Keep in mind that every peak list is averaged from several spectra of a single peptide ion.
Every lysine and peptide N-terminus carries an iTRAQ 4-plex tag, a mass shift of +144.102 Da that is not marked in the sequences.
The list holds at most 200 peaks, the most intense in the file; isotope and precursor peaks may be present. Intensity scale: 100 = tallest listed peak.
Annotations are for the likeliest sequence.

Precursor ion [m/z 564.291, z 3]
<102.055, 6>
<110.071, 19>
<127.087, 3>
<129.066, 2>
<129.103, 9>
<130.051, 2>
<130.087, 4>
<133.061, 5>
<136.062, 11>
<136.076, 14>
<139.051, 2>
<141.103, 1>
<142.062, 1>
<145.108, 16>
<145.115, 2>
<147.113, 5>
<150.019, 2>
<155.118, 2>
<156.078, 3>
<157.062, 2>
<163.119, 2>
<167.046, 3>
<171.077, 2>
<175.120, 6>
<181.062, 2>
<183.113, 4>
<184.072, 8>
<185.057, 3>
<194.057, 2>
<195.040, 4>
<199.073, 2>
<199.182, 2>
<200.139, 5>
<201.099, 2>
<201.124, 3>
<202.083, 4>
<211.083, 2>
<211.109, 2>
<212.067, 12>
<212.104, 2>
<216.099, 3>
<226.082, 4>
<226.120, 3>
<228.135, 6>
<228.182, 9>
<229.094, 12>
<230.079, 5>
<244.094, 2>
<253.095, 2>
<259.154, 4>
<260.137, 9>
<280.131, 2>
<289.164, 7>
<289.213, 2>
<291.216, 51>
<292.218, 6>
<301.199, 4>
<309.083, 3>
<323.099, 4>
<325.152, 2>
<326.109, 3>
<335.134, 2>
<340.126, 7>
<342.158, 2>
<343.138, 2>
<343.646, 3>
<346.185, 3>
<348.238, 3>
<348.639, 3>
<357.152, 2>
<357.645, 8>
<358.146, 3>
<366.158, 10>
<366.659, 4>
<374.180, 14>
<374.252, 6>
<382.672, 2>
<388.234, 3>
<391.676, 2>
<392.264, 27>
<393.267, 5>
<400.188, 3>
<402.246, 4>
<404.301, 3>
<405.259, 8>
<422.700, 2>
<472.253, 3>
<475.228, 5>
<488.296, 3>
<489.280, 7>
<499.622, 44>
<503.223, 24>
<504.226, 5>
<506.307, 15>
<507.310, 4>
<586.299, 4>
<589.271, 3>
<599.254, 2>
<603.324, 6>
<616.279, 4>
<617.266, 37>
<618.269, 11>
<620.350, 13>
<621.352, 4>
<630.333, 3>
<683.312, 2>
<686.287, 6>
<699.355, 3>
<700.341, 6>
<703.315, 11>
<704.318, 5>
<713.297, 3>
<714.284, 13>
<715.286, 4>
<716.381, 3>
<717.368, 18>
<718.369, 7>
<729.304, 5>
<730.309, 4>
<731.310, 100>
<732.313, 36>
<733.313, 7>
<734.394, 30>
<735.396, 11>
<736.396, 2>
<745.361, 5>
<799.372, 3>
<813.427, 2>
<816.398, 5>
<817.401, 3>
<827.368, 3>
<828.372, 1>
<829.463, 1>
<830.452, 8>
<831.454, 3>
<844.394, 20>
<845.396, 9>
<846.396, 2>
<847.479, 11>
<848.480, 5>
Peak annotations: 291.216: y1 +K; 392.264: y2 +T; 506.307: y3 +N; 620.350: y4 +N; 734.394: y5 +N; 847.479: y6 +I; 260.137: b1 +D; 374.180: b2 +N; 503.223: b3 +E; 617.266: b4 +N; 731.310: b5 +N; 844.394: b6 +I; 374.252: y2-18; 488.296: y3-18; 489.280: y3-17; 603.324: y4-17; 717.368: y5-17; 829.463: y6-18; 830.452: y6-17; 357.152: b2-17; 599.254: b4-18; 713.297: b5-18; 714.284: b5-17; 827.368: b6-17; 346.185: a2; 475.228: a3; 589.271: a4; 703.315: a5; 816.398: a6; 200.139: internal NI-28; 201.099: internal NN-28; 216.099: internal NT; 226.082: internal NE-18; 228.135: internal NI; 229.094: internal NN; 244.094: internal NE; 343.138: internal NNN; 102.055: imm E; 145.108: cleaved tag; 292.218: y1 13C; 393.267: y2 13C; 504.226: b3 13C; 507.310: y3 13C; 618.269: b4 13C; 621.352: y4 13C; 704.318: a5 13C; 715.286: b5-17 13C; 718.369: y5-17 13C; 732.313: b5 13C; 733.313: b5 13C2; 735.396: y5 13C; 736.396: y5 13C2; 817.401: a6 13C; 828.372: b6-17 13C; 831.454: y6-17 13C; 845.396: b6 13C; 846.396: b6 13C2; 848.480: y6 13C
Likeliest peptide: DNENNIINNNTK
Probability correct: 99%
Elemental formula: C63[13C]6H115N21[15N]2O26; Order not fixed by the main ion series: none

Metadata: The specimen is from Plasmodium falciparum. Fragmentation | HCD.